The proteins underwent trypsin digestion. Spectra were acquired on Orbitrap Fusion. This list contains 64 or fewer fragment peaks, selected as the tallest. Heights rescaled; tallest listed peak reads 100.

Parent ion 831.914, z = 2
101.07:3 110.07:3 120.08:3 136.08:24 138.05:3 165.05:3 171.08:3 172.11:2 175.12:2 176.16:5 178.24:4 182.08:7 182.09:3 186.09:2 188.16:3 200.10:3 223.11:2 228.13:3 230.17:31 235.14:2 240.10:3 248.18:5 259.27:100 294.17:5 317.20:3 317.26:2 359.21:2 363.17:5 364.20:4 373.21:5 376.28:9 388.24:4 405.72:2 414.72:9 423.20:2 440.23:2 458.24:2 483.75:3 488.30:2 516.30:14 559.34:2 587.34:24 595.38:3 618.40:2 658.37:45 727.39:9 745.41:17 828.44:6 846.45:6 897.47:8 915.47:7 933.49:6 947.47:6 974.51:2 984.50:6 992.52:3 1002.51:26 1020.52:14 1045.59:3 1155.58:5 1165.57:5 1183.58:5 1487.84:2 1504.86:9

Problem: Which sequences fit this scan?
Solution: (+229.16)-SAQAASTSSYVQAY
Chance of being right: 99%

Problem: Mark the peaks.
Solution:
182.08 → y1
317.20 → b1
388.24 → b2
516.30 → b3
587.34 → b4
658.37 → b5
745.41 → b6
846.45 → b7
933.49 → b8
1020.52 → b9
1183.58 → b10
363.17 → y3-18
727.39 → b6-18
828.44 → b7-18
915.47 → b8-18
1002.51 → b9-18
1165.57 → b10-18
488.30 → a3
559.34 → a4
992.52 → a9
1155.58 → a10
172.11 → internal-AQ-28
200.10 → internal-AQ
228.13 → internal-VQ
101.07 → imm Q
136.08 → imm Y
230.17 → cleaved tag

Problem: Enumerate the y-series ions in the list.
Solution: y1.